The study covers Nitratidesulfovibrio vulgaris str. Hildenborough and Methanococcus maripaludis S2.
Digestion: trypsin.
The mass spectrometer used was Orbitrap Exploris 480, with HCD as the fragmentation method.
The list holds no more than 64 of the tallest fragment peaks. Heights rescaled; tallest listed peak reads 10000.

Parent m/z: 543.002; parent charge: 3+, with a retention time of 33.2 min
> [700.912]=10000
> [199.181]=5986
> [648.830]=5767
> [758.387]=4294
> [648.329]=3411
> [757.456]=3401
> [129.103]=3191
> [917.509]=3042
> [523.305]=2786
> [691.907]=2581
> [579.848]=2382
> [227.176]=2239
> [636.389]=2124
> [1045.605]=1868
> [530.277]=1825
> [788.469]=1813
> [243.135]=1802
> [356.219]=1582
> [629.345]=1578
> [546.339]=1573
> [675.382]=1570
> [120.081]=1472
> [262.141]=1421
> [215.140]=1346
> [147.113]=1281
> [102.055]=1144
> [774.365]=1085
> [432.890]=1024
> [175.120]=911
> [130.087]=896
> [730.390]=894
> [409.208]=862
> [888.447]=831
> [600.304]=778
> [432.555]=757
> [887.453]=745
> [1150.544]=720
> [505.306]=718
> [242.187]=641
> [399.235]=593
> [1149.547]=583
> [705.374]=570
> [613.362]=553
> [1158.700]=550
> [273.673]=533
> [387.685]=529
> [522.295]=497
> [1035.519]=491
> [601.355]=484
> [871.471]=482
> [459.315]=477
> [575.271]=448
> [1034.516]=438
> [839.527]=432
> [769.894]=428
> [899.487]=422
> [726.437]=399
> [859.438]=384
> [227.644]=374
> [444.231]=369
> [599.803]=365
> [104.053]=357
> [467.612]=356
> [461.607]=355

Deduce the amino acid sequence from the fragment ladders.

The precursor is at m/z 543.002, its charge is 3+, and its neutral mass is 1625.984 Da.

y ladder from the C-terminus, baseline water + proton = 19.018:
y1 175.120: +156.102 = R
y? 546.339: +371.219 = a gap, not read here
y? 675.382: +129.043 = E
y? 788.469: +113.087 = L/I
y? 917.509: +129.040 = E
y? 1045.605: +128.096 = K
y? 1158.700: +113.095 = L/I
Remaining mass between the last y ion and MH+: 468.29 = a gap, not read here

For the b series, read from the N-terminus and start from a proton (1.007):
b2 227.176: +226.169 = tentatively L/I + L/I
b3 356.219: +129.043 = E
b? 839.527: +483.308 = a gap, not read here

Joining the ladders at b 356.219 and y 1158.700: 113.08 = L/I

Partial sequence: [gap 226.169]ELLKELE[gap 371.219]R. Leu and Ile weigh the same, so both are written L.

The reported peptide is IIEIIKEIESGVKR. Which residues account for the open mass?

Gap 226.169 -> II (226.168)
Gap 371.219 -> SGVK (371.217)
Total: 1625.972 Da calculated, 1625.984 Da from the precursor.

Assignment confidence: 99%
Assignments:
y12++ 700.912
a2 199.181
y13++ 757.456
y8 917.509
y9++ 523.305
y12-H2O++ 691.907
y10++ 579.848
b2 227.176
y11++ 636.389
y9 1045.605
y7 788.469
internal IE 243.135
b3 356.219
y5 546.339
y6 675.382
internal IE-CO 215.140
imm E 102.055
y1 175.120
y13+++ 505.306
internal IK 242.187
b11++ 613.362
y10 1158.700
y5++ 273.673
b7 839.527
y12+++ 467.612
Probably co-isolated: IREMVELPMRYPELFDK (4+, m/z 542.29): y1 147.113, y2 262.141, b3 399.235, y3 409.208, y4 522.295, b4 530.277, b5 629.345, b6 758.387, b7 871.471